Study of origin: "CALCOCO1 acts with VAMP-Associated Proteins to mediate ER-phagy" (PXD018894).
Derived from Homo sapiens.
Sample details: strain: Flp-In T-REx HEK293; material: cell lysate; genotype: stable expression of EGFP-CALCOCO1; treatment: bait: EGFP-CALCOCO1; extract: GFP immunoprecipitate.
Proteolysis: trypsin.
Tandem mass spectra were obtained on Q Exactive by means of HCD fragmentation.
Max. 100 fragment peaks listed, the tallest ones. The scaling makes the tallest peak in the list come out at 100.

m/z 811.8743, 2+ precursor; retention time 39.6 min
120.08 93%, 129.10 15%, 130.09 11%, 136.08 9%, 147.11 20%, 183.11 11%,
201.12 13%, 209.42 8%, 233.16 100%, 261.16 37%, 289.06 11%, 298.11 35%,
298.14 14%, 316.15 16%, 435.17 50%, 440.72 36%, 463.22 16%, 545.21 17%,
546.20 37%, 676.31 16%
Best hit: FISDIANDALQHC[Trioxidation]K (confidence 40%); other (confidence 60%)
Measured neutral mass: 1621.734 Da
Explained peaks:
233.16	a(2)
120.08	F immonium
435.17	y(3)
261.16	b(2)
546.20	y(4)-NH3
298.11	y(2)
147.11	y(1)
545.21	y(4)-H2O
316.15	int. ISD
463.22	b(4)
676.31	y(5)
129.10	y(1)-H2O
298.14	int. ISD-H2O
201.12	int. IS
130.09	y(1)-NH3
183.11	int. IS-H2O
289.06	int. HC[Trioxidation]